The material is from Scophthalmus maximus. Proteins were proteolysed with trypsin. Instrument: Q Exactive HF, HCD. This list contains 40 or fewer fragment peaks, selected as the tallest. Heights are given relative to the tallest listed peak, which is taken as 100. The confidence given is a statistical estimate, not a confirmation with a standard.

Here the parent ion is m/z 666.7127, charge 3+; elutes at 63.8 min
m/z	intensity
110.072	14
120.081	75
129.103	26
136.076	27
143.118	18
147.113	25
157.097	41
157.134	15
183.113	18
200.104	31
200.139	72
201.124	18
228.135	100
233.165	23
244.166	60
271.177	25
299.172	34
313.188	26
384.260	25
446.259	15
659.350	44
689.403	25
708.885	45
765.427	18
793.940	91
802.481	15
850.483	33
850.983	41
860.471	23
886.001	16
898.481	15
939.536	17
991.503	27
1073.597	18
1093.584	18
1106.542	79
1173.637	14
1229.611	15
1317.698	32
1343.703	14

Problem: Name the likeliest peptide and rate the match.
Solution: VGAALGLVGSAYHIVAFQPK
Confidence in the match: 99%
Not ruled out: none

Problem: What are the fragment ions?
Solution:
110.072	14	imm H
120.081	75	imm F
129.103	26	a(2)
136.076	27	imm Y
143.118	18	unknown
147.113	25	y(1)
157.097	41	b(2)
157.134	15	unknown
183.113	18	unknown
200.104	31	int. GAA
200.139	72	a(3)
201.124	18	unknown
228.135	100	b(3)
233.165	23	unknown
244.166	60	y(2)
271.177	25	a(4)
299.172	34	b(4)
313.188	26	int. GAAL
384.260	25	unknown
446.259	15	unknown
659.350	44	y(12)(2+)
689.403	25	y(6)
708.885	45	y(13)(2+)
765.427	18	y(14)(2+)
793.940	91	y(15)(2+)
802.481	15	y(7)
850.483	33	y(16)(2+)
850.983	41	y(16)(2+) isotope
860.471	23	unknown
886.001	16	y(17)(2+)
898.481	15	unknown
939.536	17	y(8)
991.503	27	unknown
1073.597	18	unknown
1093.584	18	unknown
1106.542	79	unknown
1173.637	14	y(10)
1229.611	15	unknown
1317.698	32	y(12)
1343.703	14	unknown